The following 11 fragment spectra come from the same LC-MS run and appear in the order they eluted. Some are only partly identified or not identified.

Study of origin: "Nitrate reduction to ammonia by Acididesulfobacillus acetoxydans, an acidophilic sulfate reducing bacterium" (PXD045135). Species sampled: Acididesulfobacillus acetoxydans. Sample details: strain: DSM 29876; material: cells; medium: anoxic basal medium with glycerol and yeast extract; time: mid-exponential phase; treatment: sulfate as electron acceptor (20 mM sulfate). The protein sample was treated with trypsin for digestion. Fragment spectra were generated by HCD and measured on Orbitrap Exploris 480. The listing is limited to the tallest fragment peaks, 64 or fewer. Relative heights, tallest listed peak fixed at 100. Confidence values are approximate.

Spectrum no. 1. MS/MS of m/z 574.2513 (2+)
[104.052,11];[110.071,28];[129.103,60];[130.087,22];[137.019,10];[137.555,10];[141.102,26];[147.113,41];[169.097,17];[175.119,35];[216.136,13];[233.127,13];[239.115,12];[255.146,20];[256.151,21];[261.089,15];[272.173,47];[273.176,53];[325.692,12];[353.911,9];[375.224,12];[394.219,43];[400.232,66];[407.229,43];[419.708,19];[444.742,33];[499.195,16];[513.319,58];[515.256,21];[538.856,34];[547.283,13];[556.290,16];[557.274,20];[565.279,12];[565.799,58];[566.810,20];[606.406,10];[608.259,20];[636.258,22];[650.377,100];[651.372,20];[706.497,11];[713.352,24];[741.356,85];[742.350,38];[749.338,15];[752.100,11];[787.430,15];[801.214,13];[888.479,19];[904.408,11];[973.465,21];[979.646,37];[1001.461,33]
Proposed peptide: no reliable match

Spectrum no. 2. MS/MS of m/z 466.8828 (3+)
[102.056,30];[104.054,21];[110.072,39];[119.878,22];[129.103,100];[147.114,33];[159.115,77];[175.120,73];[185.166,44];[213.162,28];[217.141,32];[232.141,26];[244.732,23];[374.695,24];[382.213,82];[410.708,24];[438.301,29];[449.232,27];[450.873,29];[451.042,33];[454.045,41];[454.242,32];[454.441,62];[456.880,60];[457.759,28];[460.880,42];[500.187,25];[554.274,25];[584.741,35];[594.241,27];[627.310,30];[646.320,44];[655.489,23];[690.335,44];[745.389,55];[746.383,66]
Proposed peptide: no confident match

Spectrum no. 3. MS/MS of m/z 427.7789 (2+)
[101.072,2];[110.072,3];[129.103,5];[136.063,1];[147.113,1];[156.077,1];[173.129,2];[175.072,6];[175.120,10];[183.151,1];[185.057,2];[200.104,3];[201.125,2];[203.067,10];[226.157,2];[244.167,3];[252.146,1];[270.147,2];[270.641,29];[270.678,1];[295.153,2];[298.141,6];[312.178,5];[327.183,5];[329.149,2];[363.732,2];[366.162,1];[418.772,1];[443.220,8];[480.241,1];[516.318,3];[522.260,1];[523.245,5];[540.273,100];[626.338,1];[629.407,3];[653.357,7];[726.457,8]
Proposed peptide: KPLIVER - probable, 90%
Monoisotopic mass: 853.5385 Da
From protein: alanine--glyoxylate transaminase (DEACI_1374, A0A8S0XBC2)
Order not shown by the fragments: I4-E6
Assigned peaks: 175.12 (y1); 226.16 (b2); 363.73 (y6(2+)); 418.77 (precursor-H2O(2+)); 516.32 (y4); 629.41 (y5); 726.46 (y6)

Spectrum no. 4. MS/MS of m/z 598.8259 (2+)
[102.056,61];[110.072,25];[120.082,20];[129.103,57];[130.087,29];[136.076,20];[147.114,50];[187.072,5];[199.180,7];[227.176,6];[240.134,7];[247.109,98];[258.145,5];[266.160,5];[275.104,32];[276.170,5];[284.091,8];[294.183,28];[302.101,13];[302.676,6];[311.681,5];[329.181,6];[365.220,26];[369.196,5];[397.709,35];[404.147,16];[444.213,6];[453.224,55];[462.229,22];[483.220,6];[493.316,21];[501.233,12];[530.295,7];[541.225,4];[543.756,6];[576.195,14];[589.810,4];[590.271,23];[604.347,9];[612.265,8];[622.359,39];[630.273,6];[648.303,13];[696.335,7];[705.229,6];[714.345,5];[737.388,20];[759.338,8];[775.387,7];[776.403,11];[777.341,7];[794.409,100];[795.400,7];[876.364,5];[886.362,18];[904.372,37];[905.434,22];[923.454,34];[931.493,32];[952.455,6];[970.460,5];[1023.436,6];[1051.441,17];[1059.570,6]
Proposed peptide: HKGVTLEGREA - probable, 90%
Monoisotopic mass: 1195.6309 Da
From protein: Fumarate hydratase (DEACI_0125, A0A8S0W653)
Order not shown by the fragments: G3-V4, T5-A11
Assigned peaks: 102.06 (imm. E); 110.07 (imm. H); 266.16 (b2); 530.30 (y10(2+)); 589.81 (precursor-H2O(2+)); 775.39 (y7); 931.49 (y9); 1059.57 (y10)

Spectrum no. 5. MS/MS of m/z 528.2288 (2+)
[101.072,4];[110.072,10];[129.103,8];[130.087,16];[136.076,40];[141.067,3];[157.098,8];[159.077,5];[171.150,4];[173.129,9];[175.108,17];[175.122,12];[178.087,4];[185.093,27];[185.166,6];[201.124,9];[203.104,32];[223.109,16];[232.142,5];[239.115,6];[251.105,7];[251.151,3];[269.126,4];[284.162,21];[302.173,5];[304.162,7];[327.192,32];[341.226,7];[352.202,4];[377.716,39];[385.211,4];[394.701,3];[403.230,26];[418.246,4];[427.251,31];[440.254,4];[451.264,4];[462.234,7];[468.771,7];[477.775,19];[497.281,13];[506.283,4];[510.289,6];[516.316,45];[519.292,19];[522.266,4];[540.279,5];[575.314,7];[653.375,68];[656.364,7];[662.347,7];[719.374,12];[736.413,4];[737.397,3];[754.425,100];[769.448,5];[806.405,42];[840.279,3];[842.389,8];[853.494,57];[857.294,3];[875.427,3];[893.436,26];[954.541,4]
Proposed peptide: none found
Some peaks fit a peptide that may have been co-isolated: TTVTHLVER/2 at m/z 528.30, with 203.10 (b2); 302.17 (b3); 304.16 (y2); 403.23 (y3); 516.32 (y4); 540.28 (b5); 653.38 (y5); 754.43 (y6); 853.49 (y7); 954.54 (y8)

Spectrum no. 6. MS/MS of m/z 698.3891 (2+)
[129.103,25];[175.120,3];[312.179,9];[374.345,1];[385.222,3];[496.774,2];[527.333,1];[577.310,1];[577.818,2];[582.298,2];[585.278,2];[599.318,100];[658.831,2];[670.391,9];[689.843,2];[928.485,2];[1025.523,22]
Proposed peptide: not identified

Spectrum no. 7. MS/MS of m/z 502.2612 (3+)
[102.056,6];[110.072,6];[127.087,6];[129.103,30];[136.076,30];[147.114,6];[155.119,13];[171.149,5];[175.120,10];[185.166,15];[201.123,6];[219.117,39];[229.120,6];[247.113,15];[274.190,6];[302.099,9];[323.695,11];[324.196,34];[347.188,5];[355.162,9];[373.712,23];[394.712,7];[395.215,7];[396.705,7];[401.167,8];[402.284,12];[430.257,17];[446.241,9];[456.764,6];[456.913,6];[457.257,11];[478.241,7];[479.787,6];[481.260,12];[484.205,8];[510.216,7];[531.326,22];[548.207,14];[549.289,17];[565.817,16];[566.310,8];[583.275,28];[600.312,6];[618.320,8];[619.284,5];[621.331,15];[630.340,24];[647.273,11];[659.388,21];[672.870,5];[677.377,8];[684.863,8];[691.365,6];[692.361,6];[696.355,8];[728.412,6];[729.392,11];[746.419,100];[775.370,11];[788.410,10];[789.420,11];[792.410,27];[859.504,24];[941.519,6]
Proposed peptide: TVAESISAAGHYVVT - possible, 60%
Assigned peaks: 102.06 (y1-H2O); 110.07 (imm. H); 136.08 (imm. Y); 201.12 (b2); 481.26 (y4); 600.31 (y5-H2O); 618.32 (y5)

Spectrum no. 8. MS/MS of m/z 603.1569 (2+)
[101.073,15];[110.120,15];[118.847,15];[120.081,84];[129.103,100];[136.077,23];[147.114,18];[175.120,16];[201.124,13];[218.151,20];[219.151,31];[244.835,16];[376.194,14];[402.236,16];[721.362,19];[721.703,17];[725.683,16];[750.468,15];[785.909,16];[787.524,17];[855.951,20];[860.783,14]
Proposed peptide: unknown

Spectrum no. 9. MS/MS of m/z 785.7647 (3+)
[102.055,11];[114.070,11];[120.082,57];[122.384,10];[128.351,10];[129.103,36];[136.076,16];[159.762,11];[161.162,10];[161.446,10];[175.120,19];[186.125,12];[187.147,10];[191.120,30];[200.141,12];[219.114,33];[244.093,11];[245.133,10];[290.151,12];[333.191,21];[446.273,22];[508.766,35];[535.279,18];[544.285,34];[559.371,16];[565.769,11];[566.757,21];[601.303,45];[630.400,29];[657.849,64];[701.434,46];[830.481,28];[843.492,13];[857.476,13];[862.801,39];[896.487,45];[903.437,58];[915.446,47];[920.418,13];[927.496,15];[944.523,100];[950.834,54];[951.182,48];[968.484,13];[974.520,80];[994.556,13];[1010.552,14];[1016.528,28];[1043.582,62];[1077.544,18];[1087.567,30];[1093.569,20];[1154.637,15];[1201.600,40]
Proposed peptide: not identified
Some peaks fit a peptide that may have been co-isolated: RTPGFTGADLANLVNEAALLSAR/3 at m/z 786.43, with 175.12 (y1); 333.19 (y3); 446.27 (y4); 701.43 (y7); 903.44 (b9); 1043.58 (y10); 1201.60 (b12)

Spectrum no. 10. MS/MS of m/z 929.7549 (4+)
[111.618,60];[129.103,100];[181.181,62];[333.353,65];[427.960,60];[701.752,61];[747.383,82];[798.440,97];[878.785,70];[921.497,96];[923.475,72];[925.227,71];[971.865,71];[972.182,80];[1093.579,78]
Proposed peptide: no reliable match

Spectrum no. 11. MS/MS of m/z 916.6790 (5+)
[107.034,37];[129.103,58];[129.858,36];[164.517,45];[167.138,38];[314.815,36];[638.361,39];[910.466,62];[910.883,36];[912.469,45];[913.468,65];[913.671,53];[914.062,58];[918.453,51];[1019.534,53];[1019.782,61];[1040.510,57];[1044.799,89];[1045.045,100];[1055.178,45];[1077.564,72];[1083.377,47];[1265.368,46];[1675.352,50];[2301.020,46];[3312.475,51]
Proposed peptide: unknown